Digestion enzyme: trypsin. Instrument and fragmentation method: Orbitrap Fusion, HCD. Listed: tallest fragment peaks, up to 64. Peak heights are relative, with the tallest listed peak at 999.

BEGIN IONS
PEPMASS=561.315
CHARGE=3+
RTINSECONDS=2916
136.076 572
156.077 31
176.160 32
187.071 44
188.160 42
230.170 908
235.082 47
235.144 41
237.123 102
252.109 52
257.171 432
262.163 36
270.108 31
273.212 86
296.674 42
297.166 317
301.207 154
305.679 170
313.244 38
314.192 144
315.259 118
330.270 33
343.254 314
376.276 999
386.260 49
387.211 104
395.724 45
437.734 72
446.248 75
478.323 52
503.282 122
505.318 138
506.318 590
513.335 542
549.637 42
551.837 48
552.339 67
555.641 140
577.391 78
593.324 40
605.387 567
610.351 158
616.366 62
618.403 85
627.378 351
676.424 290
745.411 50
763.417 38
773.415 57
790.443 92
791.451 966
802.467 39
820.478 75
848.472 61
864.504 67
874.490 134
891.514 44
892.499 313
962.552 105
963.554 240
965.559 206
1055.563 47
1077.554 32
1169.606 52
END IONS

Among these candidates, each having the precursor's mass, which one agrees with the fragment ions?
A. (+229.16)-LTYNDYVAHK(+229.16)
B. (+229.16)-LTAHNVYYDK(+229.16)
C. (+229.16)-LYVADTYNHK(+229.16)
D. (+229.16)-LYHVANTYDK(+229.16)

(+229.16)-LYVADTYNHK(+229.16), listed as C. Per candidate, the matched b and y ions number 5 for A, 2 for B, 17 for C and 3 for D.

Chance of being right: 99%
Fragment annotation:
y1: 376.276
y2: 513.335
y2^2+: 257.171
y3: 627.378
y3^2+: 314.192
y4: 790.443
y4^2+: 395.724
y5^2+: 446.248
y7: 1077.554
b1: 343.254
b2: 506.318
b3: 605.387
b4: 676.424
b5: 791.451
b6: 892.499
b7: 1055.563
b8: 1169.606
y3-NH3: 610.351
y3-NH3^2+: 305.679
y4-NH3: 773.415
y4-NH3^2+: 387.211
y5-NH3^2+: 437.734
b6-H2O: 874.490
a1: 315.259
a2: 478.323
a3: 577.391
a6: 864.504
prec-NH3^3+: 555.641
internal AD: 187.071
internal NH: 252.109
imm Y: 136.076
tag ion: 230.170